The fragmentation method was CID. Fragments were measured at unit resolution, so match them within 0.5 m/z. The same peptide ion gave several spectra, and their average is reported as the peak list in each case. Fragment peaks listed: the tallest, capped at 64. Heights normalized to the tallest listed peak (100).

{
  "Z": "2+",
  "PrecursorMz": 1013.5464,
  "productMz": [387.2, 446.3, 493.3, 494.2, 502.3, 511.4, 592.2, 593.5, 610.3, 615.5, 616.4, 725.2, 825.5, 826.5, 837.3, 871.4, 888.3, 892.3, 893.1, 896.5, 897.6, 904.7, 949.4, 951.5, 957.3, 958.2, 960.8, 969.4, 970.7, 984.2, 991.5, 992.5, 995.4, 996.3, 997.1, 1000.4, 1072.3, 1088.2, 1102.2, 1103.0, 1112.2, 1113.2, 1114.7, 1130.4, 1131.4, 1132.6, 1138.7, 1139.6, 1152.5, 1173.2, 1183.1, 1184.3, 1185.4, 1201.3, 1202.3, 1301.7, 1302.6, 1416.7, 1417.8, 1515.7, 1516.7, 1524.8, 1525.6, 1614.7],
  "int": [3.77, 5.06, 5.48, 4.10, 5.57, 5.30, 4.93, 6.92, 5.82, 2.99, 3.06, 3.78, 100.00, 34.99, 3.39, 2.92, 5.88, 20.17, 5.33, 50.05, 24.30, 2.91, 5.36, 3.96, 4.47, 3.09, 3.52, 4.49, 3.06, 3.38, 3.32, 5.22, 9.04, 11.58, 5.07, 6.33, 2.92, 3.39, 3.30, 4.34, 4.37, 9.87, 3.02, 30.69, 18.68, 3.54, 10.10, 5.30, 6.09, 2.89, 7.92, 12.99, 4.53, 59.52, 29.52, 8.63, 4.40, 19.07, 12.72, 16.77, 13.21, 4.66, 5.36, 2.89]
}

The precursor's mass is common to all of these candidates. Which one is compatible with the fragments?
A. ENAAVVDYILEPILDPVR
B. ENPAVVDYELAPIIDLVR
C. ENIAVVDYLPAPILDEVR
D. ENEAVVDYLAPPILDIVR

Candidate B: ENPAVVDYELAPIIDLVR.

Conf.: 0.99
Peak annotations: 387.2 = y3, 502.3 = y4, 825.5 = y7, 896.5 = y8, 1138.7 = y10, 1301.7 = y11, 1416.7 = y12, 1515.7 = y13, 892.3 = y16^2, 610.3 = b6, 725.2 = b7, 888.3 = b8, 1130.4 = b10, 1524.8 = b14, 991.5 = y9-18, 992.5 = y9-17, 493.3 = b5-18, 592.2 = b6-18, 871.4 = b8-17, 1000.4 = b9-17, 826.5 = y7 iso1, 897.6 = y8 iso1, 1131.4 = b10 iso1, 1139.6 = y10 iso1, 1302.6 = y11 iso1, 1417.8 = y12 iso1, 1516.7 = y13 iso1